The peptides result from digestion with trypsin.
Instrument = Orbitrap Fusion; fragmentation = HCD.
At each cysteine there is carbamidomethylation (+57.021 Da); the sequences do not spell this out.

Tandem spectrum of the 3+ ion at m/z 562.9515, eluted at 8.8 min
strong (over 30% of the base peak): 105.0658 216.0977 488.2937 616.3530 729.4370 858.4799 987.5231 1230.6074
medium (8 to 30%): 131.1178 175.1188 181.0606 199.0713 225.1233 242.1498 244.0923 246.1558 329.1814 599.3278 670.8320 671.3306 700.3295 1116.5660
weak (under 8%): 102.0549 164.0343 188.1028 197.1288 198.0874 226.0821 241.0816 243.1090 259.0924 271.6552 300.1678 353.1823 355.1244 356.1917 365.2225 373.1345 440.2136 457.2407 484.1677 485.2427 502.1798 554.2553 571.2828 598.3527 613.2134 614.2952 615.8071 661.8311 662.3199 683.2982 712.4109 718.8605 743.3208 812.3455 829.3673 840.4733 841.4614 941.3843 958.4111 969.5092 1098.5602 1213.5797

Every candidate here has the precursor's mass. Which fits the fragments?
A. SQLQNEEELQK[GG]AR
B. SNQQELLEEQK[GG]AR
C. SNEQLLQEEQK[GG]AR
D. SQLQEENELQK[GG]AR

SQLQNEEELQK[GG]AR, choice A. For the b and y ions, the match counts are 18 for A, 6 for B, 4 for C and 14 for D.

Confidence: firm, 99%
Fragment ions: {"y4": 616.3530, "b2": 216.0977, "y5": 729.4370, "y3": 488.2937, "y6": 858.4799, "y7": 987.5231, "y9": 1230.6074, "y2": 246.1558, "int. QL": 242.1498, "y10-H2O++ 13C": 671.3306, "y10-H2O++": 670.8320, "y8": 1116.5660, "y1": 175.1188, "b3": 329.1814, "y4-NH3": 599.3278, "int. NE": 244.0923, "b2-NH3": 199.0713, "b6": 700.3295, "y9-NH3": 1213.5797, "int. EE": 259.0924, "int. NEE-H2O": 355.1244, "y6-H2O": 840.4733, "int. NE-H2O": 226.0821, "int. NEE": 373.1345, "y7-H2O": 969.5092, "b4": 457.2407, "int. EE-H2O": 241.0816, "int. LQN": 356.1917, "int. QN": 243.1090, "int. NEEE": 502.1798, "y4-NH3++": 300.1678, "b6-NH3": 683.2982, "b7-NH3": 812.3455, "y5-NH3": 712.4109, "b2-H2O": 198.0874, "a2": 188.1028, "y5++": 365.2225, "b5": 571.2828, "b4-NH3": 440.2136, "b7": 829.3673, "b8-NH3": 941.3843, "y8-H2O": 1098.5602, "b8": 958.4111, "b5-NH3": 554.2553, "immonium E": 102.0549, "y9++": 615.8071}